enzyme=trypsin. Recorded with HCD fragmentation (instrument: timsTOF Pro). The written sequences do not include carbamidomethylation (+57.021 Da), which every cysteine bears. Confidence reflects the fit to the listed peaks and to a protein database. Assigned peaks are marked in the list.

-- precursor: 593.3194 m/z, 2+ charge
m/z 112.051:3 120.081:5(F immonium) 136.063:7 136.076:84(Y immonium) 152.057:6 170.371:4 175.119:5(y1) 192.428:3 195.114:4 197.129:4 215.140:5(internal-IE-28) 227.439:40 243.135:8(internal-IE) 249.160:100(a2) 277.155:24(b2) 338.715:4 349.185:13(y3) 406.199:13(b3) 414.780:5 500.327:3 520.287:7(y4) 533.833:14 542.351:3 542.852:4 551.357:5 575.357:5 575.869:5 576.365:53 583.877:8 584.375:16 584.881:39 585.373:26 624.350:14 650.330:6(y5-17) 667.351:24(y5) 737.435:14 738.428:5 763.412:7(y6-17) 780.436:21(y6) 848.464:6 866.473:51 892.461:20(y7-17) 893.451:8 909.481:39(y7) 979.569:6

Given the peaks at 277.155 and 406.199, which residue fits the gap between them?
The step is 129.044; glutamate (E) has residue mass 129.043 and matches it.

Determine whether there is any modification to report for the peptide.
Yes. On the peptide: carbamylation on K6.

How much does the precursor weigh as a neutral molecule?
The value is 1184.624 Da, the product of (m/z − 1.00728) and 2.

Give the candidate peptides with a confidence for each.
YIEIFK[+43.0058]SSR (90%)

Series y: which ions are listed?
y1, y3, y4, y5, y6 and y7.